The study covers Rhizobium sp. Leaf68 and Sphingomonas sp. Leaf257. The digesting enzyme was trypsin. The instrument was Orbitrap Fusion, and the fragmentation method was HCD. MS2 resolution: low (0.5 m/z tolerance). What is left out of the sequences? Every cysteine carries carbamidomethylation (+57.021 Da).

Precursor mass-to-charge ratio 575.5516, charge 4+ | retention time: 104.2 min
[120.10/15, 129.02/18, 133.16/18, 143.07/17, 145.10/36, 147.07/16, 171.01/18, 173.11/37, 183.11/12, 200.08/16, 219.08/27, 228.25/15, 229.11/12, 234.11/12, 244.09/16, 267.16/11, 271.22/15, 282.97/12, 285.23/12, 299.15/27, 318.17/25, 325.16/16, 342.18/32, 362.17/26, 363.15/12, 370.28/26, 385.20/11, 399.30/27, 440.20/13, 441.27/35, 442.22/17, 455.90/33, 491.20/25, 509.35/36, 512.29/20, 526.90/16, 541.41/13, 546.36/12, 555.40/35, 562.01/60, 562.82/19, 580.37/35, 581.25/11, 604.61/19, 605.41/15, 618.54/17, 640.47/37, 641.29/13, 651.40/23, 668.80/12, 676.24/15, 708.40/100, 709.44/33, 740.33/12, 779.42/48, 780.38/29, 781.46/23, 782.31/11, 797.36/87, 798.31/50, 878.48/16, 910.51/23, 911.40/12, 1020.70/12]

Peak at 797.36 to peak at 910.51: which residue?
The gap comes to 113.15. The residue that fits is leucine or isoleucine (L/I), residue mass 113.08.

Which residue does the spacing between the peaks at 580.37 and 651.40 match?
A gap of 71.03 fits alanine (A), residue mass 71.04.

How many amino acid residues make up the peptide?
Length: 26 residues.

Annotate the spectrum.
147.07 (y1 +K), 234.11 (y2 +S), 362.17 (y4 +GA), 509.35 (y5 +F), 580.37 (y6 +A), 651.40 (y7 +A), 708.40 (y8 +G), 779.42 (y9 +A), 878.48 (y10 +V), 1020.70 (y12 +AA), 546.36 (y13²⁺ +A), 267.16 (b2 +EH), 740.33 (b7), 797.36 (b8 +G), 399.30 (b8²⁺), 910.51 (b9 +I), 455.90 (b9²⁺), 526.90 (b11²⁺ +AA), 555.40 (b12²⁺ +G), 640.47 (b14²⁺ +VA), 491.20 (b10²⁺ or y5-H2O), 120.10 (immonium F), 581.25 (y6+i), 709.44 (y8+i), 780.38 (y9+i), 798.31 (b8+i), 911.40 (b9+i)

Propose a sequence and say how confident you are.
EHPYAAAGIAAGVAAAVAGAAFGASK
ID confidence: 99%